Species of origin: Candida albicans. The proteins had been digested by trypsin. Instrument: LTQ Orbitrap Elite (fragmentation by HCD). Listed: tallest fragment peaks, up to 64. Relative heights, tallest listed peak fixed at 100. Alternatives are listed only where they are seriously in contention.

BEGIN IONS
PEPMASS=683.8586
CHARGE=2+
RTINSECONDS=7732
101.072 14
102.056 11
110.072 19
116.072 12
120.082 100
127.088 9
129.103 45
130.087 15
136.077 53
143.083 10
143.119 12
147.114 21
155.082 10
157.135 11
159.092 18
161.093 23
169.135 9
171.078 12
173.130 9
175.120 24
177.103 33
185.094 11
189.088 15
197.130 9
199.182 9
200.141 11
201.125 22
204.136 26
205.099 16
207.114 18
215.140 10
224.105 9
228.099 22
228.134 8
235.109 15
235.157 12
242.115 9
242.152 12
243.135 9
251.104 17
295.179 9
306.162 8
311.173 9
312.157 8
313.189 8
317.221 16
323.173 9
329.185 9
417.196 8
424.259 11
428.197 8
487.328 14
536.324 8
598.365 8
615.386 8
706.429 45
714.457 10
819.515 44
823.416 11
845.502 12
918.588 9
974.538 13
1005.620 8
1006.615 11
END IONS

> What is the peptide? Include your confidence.
TSGFEMVQGLLGK
Confidence: high, 99%

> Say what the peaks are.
{"120.082": "immonium F", "129.103": "y1-H2O", "204.136": "y2", "161.093": "a2", "228.099": "b3-H2O", "147.114": "y1", "317.221": "y3", "130.087": "y1-NH3", "189.088": "b2", "487.328": "y5", "101.072": "immonium Q", "974.538": "y9", "171.078": "b2-H2O", "845.502": "y8", "102.056": "immonium E", "714.457": "y7", "615.386": "y6", "598.365": "y6-NH3"}
Probably co-isolated: GFGPSVIGIVVYR (2+, m/z 682.39): y1 175.120, b2 205.099, y4 536.324, y6 706.429, y7 819.515, y8 918.588, y9 1005.620